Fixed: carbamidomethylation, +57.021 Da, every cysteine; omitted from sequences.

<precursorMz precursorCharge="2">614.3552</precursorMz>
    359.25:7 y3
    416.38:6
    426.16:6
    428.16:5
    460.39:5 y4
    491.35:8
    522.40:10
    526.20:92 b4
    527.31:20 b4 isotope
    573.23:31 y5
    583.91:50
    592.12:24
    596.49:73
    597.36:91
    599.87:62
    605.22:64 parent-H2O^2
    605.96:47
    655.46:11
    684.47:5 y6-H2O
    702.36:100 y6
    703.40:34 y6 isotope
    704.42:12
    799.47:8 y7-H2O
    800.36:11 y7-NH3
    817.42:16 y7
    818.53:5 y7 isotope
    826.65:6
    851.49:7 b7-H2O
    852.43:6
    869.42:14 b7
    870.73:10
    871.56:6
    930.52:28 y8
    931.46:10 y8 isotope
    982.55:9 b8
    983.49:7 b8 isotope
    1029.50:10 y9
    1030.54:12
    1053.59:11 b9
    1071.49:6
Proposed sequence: [+42.0106]-RVLDELTLAR - 80%
Measured neutral mass: 1226.696 Da

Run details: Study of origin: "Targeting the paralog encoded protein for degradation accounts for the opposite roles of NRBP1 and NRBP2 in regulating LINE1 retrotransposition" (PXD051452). The sample was prepared from Homo sapiens. Recorded for this sample: strain: MCF-7; material: cells; extract: immunoprecipitate, in-gel trypsin digest. The protease here was trypsin. The fragment scans are low resolution (about ±0.5 m/z).